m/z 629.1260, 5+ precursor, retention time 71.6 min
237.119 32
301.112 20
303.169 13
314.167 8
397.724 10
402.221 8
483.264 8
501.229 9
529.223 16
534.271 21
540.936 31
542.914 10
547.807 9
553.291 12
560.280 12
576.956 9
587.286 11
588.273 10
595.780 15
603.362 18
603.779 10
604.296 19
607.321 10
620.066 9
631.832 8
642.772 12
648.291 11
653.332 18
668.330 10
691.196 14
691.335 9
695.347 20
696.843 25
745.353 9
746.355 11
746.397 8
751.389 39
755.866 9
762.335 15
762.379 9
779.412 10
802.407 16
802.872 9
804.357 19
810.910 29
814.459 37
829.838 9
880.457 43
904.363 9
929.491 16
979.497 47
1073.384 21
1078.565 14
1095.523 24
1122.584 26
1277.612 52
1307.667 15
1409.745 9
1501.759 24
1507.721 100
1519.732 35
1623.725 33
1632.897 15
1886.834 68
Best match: LTVPGNHFVVASGELIN[Deamidated]GQEVFSADHFKK
Chance of being right: 90%
Chemical formula: C143H217N37O43; Calculated monoisotopic mass: 3140.5931 Da; Share of listed intensity explained: 26%; Cleavages seen: 7 of 28; Taxon: Flavobacterium johnsoniae; Measured neutral mass: 3140.594 Da; Order taken from the database: L1-V9, V10-L15, Q19-E20, F22-K29
Ions assigned: N[Deamidated]GQ internal at 301.112, b9^2 at 483.264, y14^3 at 540.936, b13-NH3^2 at 631.832, y11^2 at 668.330, y12^2 at 696.843, y13-H2O^2 at 745.353, y14-NH3^2 at 802.407, y14^2 at 810.910, y8 at 979.497, y9 at 1078.565, y13 at 1507.721

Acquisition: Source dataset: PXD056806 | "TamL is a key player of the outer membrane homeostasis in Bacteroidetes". Sample species: Flavobacterium johnsoniae. Sample details: medium: CYE medium. The peptides result from digestion with trypsin. Instrument = timsTOF Pro.